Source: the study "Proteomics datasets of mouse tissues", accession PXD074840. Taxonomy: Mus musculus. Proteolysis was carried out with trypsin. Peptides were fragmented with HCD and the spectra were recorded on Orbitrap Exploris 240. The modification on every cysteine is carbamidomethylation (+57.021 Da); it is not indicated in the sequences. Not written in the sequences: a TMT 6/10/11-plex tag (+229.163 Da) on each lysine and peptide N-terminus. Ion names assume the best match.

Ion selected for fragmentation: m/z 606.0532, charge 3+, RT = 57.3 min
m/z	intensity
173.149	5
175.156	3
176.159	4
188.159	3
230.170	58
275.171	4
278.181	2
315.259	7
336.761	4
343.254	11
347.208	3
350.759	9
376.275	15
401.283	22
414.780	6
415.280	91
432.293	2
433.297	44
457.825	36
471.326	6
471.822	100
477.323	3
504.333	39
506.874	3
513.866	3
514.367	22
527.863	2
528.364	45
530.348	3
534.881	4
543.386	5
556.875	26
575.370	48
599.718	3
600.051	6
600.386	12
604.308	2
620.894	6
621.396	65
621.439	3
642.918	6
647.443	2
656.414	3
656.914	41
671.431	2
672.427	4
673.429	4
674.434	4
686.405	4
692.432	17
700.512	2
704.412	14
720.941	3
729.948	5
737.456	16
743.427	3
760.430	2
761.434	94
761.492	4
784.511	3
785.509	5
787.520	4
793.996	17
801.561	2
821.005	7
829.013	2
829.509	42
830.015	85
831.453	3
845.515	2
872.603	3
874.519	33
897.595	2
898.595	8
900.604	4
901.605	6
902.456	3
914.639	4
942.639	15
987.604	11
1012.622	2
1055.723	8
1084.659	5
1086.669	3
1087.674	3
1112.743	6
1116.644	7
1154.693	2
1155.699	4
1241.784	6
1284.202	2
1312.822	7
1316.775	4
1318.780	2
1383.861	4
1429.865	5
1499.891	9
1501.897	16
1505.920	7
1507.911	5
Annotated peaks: whole tag 230.170 | a1 315.259 | b1 343.254 | b2++ 350.759 | y1 376.275 | b3++ 415.280 | y2 433.297 | b4++ 471.822 | y3 504.333 | b5++ 528.364 | b6++ 556.875 | y4 575.370 | p-H2O+++ 600.051 | p-H2O+++ isotope 600.386 | b7++ 621.396 | b8++ 656.914 | y5-H2O 686.405 | b9++ 692.432 | b2 700.512 | y5 704.412 | b10++ 720.941 | y10++ 737.456 | y6-H2O 743.427 | y6 761.434 | a3 801.561 | y7 874.519 | a4 914.639 | b4 942.639 | y8 987.604 | b5 1055.723 | b6 1112.743 | y9 1116.644 | b7 1241.784 | b8 1312.822 | b9 1383.861
Peptide call: LKELIGEAAGK
Estimated confidence: confident, 99%
Modified residues: only the fixed ones; Intensity explained: 66%